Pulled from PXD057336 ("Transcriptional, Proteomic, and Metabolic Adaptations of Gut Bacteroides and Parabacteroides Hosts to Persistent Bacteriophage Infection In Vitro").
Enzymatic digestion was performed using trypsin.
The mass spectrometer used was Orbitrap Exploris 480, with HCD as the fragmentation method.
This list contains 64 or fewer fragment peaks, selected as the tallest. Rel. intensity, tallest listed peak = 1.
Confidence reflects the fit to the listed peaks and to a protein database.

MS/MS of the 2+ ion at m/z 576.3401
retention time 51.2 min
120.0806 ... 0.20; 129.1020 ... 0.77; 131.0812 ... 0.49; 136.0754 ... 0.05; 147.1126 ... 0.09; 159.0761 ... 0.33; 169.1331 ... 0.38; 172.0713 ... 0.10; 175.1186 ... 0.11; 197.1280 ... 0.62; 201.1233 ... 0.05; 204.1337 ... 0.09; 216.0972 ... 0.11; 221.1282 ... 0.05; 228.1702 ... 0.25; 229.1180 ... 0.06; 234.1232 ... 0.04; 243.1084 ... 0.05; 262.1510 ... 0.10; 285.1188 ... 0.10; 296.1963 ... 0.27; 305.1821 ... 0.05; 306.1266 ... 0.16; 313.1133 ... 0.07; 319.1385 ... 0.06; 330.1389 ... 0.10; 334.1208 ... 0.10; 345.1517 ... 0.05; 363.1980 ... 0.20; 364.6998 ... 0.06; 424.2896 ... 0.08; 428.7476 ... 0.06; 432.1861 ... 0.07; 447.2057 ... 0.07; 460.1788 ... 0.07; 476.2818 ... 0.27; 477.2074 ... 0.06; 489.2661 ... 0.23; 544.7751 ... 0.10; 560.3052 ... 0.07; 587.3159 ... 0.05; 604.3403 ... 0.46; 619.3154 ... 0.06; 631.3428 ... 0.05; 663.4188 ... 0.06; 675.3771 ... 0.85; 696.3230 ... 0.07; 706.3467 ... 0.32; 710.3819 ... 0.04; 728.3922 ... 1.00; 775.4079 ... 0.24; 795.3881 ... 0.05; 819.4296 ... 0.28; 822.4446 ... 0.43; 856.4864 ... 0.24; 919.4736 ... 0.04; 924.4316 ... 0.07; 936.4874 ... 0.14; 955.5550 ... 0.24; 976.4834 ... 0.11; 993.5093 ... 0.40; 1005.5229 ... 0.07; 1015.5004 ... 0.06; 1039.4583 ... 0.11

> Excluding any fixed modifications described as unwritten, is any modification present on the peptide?
Modifications to report: none.

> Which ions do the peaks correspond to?
129.1020 is y1-H2O; 147.1126 is y1; 169.1331 is a2; 197.1280 is b2; 204.1337 is y2; 296.1963 is b3; 305.1821 is y3; 364.6998 is y8++; 424.2896 is b4; 428.7476 is y9++; 489.2661 is y5; 560.3052 is y6; 631.3428 is y7; 663.4188 is b7; 710.3819 is y8-H2O; 728.3922 is y8; 856.4864 is y9; 955.5550 is y10

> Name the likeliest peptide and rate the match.
PVVKPAAPSTGK - very high

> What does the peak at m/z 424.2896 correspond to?
mz=424.2896; ion=b4; description=the first 4 residues (PVVK), charge 1+